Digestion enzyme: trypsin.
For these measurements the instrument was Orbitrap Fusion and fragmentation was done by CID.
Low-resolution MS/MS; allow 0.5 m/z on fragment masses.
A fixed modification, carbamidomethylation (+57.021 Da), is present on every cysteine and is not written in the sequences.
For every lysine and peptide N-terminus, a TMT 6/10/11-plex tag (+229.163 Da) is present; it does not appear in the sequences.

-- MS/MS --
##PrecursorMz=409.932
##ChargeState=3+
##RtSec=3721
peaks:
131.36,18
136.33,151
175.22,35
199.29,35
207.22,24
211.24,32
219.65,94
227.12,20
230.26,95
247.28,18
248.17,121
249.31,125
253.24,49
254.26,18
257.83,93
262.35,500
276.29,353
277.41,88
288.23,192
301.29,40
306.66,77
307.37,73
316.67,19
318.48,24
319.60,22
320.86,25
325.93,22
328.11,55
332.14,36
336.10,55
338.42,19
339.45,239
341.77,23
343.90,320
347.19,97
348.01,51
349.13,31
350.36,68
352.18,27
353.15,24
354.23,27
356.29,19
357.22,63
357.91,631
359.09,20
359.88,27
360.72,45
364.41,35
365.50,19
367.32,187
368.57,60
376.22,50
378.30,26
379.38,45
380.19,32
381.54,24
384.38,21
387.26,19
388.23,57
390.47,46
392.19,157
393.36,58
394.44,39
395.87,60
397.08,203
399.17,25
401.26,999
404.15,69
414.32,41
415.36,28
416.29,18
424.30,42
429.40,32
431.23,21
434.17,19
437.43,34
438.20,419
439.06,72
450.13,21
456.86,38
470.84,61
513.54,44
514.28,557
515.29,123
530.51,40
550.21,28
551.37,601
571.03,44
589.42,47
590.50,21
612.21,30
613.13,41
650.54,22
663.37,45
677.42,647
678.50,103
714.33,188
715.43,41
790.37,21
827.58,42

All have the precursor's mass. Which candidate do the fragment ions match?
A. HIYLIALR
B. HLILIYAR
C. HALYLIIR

Best fit: C
For the b and y ions, the match counts are 7 for A, 5 for B and 20 for C.

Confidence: 99%
Interpreted peaks:
m/z 288.23: y2
m/z 401.26: y3
m/z 514.28: y4
m/z 257.83: y4++
m/z 677.42: y5
m/z 339.45: y5++
m/z 367.32: b1
m/z 438.20: b2
m/z 219.65: b2++
m/z 551.37: b3
m/z 276.29: b3++
m/z 714.33: b4
m/z 357.91: b4++
m/z 827.58: b5
m/z 439.06: b2 M+1
m/z 515.29: y4 M+1
m/z 678.50: y5 M+1
m/z 715.43: b4 M+1